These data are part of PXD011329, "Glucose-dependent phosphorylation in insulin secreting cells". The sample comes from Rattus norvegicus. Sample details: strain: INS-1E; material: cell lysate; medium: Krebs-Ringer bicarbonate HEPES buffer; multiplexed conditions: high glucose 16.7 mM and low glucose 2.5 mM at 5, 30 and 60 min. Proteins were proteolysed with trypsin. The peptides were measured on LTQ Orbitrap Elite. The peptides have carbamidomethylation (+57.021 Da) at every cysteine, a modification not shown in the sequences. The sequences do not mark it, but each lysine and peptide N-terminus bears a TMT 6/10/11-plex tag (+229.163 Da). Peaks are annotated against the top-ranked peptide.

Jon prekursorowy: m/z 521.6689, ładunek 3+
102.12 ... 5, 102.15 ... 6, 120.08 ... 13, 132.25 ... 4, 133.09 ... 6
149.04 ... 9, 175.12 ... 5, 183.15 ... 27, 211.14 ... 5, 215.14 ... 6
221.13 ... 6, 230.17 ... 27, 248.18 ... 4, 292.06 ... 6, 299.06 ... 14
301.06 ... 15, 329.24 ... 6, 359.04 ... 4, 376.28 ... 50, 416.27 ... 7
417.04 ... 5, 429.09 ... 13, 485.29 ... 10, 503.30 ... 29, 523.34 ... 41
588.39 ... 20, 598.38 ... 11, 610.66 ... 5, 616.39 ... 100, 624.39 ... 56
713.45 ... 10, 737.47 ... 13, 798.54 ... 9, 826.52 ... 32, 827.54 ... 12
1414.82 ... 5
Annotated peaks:
376.28,y1 +K
523.34,y2 +F
624.39,y3 +T
737.47,y4 +I
329.24,b1 +V
416.27,b2 +S
503.30,b3 +S
616.39,b4 +L
826.52,b6 +PI
485.29,b3-H2O
598.38,b4-H2O
588.39,a4
183.15,LP-CO internal
211.14,LP internal
215.14,IT internal
120.08,imm(F)
230.17,intact tag
Top hit: VSSLPIITFK - 0.99
PTMs: only the fixed ones; Chemical formula: C69[13C]8H129N13[15N]2O18; Precursor error: -0.0 ppm; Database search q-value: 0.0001; Protein: Cathepsin D (Ctsd, P24268); Protein positions: 327-336; Species: Rattus norvegicus; Neutral mass: 1561.985 Da; Residues the ladder does not order: P5-I6